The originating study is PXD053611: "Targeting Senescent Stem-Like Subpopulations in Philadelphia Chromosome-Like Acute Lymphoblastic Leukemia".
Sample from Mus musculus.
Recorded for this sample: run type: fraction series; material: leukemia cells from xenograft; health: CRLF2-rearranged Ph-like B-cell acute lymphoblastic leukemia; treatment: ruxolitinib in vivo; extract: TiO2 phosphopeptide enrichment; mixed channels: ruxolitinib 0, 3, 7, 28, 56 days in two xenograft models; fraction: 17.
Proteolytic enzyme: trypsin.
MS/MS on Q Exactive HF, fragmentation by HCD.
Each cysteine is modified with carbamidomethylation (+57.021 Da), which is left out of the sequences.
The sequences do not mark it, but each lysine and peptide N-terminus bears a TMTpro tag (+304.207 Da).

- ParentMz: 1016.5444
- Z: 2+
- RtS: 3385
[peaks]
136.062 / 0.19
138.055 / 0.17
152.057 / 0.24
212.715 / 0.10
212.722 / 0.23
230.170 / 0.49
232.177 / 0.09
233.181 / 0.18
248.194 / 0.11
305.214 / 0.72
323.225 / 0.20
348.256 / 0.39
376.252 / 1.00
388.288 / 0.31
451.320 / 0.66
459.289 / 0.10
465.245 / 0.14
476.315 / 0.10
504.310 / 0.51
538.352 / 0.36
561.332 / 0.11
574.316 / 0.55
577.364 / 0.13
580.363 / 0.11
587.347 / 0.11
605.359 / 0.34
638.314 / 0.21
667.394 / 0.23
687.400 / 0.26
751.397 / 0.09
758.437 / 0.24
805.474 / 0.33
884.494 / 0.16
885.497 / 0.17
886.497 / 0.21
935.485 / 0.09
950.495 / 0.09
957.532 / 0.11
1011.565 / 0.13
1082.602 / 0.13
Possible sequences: {"AM[Oxidation]DLAQAGSTVESK": "high, 99%"}
Theoretical neutral mass: 2031.0804 Da
Backbone bonds with an ion: 8 of 13
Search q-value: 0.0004
Labelled peaks:
305.214: cleaved tag
348.256: a1
376.252: b1
451.320: y1
459.289: b2-CH4SO
538.352: y2
574.316: b3-CH4SO
638.314: b3
667.394: y3
687.400: b4-CH4SO
751.397: b4
758.437: b5-CH4SO
886.497: b6-CH4SO
950.495: b6
957.532: b7-CH4SO
1011.565: y7
1082.602: y8